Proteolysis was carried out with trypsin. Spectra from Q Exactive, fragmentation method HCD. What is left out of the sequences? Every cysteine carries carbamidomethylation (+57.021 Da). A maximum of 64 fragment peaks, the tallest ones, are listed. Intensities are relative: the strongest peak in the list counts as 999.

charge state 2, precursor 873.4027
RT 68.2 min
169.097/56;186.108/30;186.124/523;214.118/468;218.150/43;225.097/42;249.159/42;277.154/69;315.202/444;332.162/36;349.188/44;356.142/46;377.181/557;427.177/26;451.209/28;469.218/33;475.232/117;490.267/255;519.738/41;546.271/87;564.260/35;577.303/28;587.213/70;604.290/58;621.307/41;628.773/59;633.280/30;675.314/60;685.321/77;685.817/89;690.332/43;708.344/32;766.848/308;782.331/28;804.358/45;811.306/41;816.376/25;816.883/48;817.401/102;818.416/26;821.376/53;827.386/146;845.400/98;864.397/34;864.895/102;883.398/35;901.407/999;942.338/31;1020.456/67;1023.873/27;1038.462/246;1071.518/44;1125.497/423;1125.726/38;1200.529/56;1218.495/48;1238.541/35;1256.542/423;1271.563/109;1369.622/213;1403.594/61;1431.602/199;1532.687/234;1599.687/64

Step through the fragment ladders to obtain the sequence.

With m/z 873.4027 and charge 2+, the precursor has a neutral mass of 1744.791 Da.

For the y series, read from the C-terminus and start from water plus a proton (19.018):
y2 218.150: +199.132 = a mass that would fit A + K
y3 315.202: +97.052 = P
y4 475.232: +160.030 = C(+57.02)
y5 546.271: +71.039 = A
y6 675.314: +129.043 = E
y7 804.358: +129.044 = E
y8 901.407: +97.049 = P
y9 1038.462: +137.055 = H
y10 1125.497: +87.035 = S
y11 1256.542: +131.045 = M
y12 1369.622: +113.080 = L/I
y13 1532.687: +163.065 = Y
From: last y ion; to: whole peptide (MH+); difference: 213.11 = a mass that would fit G + R, or N + V

The b series is read from the N-terminus and starts from a proton (1.007):
b2 214.118: +213.111 = a mass that would fit G + R, or N + V
b3 377.181: +163.063 = Y
b4 490.267: +113.086 = L/I
b5 621.307: +131.040 = M
b6 708.344: +87.037 = S
b7 845.400: +137.056 = H
b(n) 1200.529: +355.129 = a gap of unknown composition
b(n) 1271.563: +71.034 = A
b(n) 1431.602: +160.039 = C(+57.02)
b(n) 1599.687: +168.085 = a mass that would fit A + P
Interval from the last b ion to the full peptide (MH+ less H2O): 128.10 = K

Across the two ladders, b 1599.687 to the complement of y 218.150: 71.03 = A

Result: {213.111}YLMSHPEEACPAK, incomplete where a mass is shown. Read L as L or I.

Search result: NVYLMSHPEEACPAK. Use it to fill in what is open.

- NV: calculated 213.111, observed 213.111
The whole peptide comes to 1744.791 Da, against 1744.791 measured.

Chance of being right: 0.99
Matched peaks:
int(PA): 169.097
a_2: 186.124
b_2: 214.118
y_2: 218.150
int(SH): 225.097
int(YL-CO): 249.159
int(YL): 277.154
y_3: 315.202
int(LMS): 332.162
a_3: 349.188
int(PEE): 356.142
b_3: 377.181
y_8 2+: 451.209
y_4: 475.232
b_4: 490.267
y_9 2+: 519.738
y_5: 546.271
int(PEEAC): 587.213
b_5: 621.307
y_11 2+: 628.773
y_6: 675.314
y_12 2+: 685.321
y_12 2+ 13C: 685.817
b_6-H2O: 690.332
b_6: 708.344
y_13 2+: 766.848
y_7: 804.358
y_14 2+: 816.376
y_14 2+ 13C: 816.883
a_7: 817.401
b_7-H2O: 827.386
b_7: 845.400
p-H2O 2+: 864.397
p-NH3 2+: 864.895
y_8-H2O: 883.398
y_8: 901.407
y_9-H2O: 1020.456
y_9: 1038.462
y_10: 1125.497
b_10: 1200.529
y_11-H2O: 1238.541
y_11: 1256.542
b_11: 1271.563
y_12: 1369.622
b_12: 1431.602
y_13: 1532.687
b_14: 1599.687